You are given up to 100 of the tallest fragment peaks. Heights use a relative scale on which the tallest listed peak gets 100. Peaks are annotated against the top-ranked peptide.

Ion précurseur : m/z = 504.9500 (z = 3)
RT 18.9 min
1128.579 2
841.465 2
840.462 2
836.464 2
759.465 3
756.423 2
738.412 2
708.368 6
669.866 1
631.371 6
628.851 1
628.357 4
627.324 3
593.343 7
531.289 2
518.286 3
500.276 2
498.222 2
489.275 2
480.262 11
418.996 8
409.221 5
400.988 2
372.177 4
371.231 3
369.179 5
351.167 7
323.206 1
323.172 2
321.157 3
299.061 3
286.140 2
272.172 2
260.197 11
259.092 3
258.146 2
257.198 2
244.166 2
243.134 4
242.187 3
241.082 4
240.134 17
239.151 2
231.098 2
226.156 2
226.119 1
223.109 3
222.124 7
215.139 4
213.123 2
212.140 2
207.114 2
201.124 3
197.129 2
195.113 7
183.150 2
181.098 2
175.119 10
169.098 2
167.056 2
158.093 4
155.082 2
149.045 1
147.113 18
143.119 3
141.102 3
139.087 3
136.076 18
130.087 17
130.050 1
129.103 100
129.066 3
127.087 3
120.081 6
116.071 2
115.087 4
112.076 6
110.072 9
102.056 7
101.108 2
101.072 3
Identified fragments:
  147.113 y1 +K
  260.197 y2 +L
  518.286 y4 +EE
  631.371 y5 +L
  759.465 y6 +K
  240.134 b2 +(pyro)-QK
  369.179 b3 +E
  498.222 b4 +E
  627.324 b10++
  129.103 y1-H2O
  130.087 y1-NH3
  242.187 y2-H2O
  371.231 y3-H2O
  500.276 y4-H2O
  628.357 y10-H2O++
  628.851 y10-NH3++
  222.124 b2-H2O
  223.109 b2-NH3
  351.167 b3-H2O
  489.275 b8-H2O++
  212.140 a2
  372.177 int. LEE
  101.072 imm Q
  101.108 imm K
  102.056 imm E
First choice: (pyro)-QKEEQKKLEELK 99%
Share of listed intensity explained: 55%; Source protein: Translation machinery-associated protein 7 (TMA7, Q9Y2S6); Observed mass: 1511.828 Da; Order not fixed by the main ion series: Q1-K2, Q5-K6

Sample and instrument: Source species: Homo sapiens. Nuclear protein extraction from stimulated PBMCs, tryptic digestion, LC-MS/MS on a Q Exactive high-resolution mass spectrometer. Recorded for this sample: material: peripheral blood mononuclear cells; treatment: inflammatory stimulation; extract: nuclear proteins; method: Q Exactive LC-MS/MS. Protein digestion was performed with trypsin. The data were collected using HCD fragmentation.